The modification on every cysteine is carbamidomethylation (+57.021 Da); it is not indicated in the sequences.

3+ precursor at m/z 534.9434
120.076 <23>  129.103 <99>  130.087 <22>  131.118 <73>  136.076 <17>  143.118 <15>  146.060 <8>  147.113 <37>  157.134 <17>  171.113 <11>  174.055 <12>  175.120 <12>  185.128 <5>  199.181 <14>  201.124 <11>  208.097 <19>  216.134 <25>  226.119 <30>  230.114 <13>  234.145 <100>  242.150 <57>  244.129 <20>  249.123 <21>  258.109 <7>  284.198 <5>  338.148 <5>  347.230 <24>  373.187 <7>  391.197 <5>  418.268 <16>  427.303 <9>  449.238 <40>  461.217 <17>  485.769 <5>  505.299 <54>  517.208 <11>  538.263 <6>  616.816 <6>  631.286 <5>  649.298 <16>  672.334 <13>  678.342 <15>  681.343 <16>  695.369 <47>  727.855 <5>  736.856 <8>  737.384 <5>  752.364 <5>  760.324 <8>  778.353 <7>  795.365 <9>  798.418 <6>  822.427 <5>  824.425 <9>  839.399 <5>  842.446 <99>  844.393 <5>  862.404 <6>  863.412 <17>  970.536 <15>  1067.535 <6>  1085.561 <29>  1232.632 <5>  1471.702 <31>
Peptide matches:
  LQEFDKFW[Trp->Kynurenin]SAISK, 90%
Theoretical neutral mass: 1601.8090 Da
Precursor mass error: -0.4 ppm
Matched intensity: 62%
Species: Sordaria macrospora
Order not fixed by the main ion series: L1-Q2
Ions assigned: y_1 147.11 | y_2 234.15 | y_3 347.23 | y_4 418.27 | y_5 505.30 | y_6 695.37 | y_7 842.45 | y_8 970.54 | y_8(2+) 485.77 | y_9 1085.56 | y_10 1232.63 | y_10(2+) 616.82 | y_11(2+) 681.34 | b_2 242.15 | y_1-H2O 129.10 | y_1-NH3 130.09 | y_2-H2O 216.13 | y_4-NH3(2+) 201.12 | y_6-NH3 678.34 | y_7-H2O 824.43 | y_11-H2O(2+) 672.33 | y_12-NH3(2+) 736.86 | AI-CO internal 157.13 | AI internal 185.13 | QE-CO internal 230.11 | DK internal 244.13 | QE internal 258.11 | FW[Trp->Kynurenin] internal 338.15 | FDK internal 391.20 | FDKF internal 538.26

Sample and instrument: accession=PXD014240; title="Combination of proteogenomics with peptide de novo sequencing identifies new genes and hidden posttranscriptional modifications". The sample was obtained from Sordaria macrospora. Conditions of this sample: strain: R19027 (wild type); genotype: wild type; genome: PRJNA391581; material: mycelium; time: 7 days; medium: BMM liquid medium; method: trypsin digestion, pH 8. Digestion protease: trypsin.